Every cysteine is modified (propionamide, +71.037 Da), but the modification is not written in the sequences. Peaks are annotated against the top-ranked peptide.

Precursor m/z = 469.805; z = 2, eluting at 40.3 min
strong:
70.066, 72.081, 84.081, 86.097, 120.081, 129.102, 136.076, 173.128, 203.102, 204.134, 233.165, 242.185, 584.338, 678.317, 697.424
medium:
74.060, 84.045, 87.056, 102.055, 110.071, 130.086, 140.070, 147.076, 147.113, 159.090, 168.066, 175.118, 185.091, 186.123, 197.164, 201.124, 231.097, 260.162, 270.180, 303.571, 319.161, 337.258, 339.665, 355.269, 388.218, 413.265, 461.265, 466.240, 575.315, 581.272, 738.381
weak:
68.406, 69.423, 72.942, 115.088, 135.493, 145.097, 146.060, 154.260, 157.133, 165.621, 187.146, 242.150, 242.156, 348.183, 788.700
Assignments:
  129.102 y_1-H2O
  86.097 imm(L/I)
  584.338 y_6
  242.185 b_2
  697.424 y_7
  72.081 imm(V)
  70.066 imm(P)
  84.081 imm(K-NH3)
  355.269 b_3
  147.113 y_1
  130.086 y_1-NH3
  388.218 y_4
  413.265 y_8(2+)
  337.258 b_3-H2O
Peptide candidates:
1. LKIPVSGPK [secure, 98%]
Molecular formula: C44H79N11O11
Explained intensity: 44%
Organism: Bos taurus
Neutral mass: 937.595 Da
Residues whose order the peaks leave open: P4-V5, S6-P8

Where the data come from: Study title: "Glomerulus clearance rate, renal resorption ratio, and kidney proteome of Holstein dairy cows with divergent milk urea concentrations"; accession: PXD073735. The sample comes from Bos taurus. Experimental condition: strain: German Holstein; material: kidney cortex and medulla; medium: total mixed ration, 15% crude protein. Digestion protease: trypsin. Spectrometer: Q Exactive HF.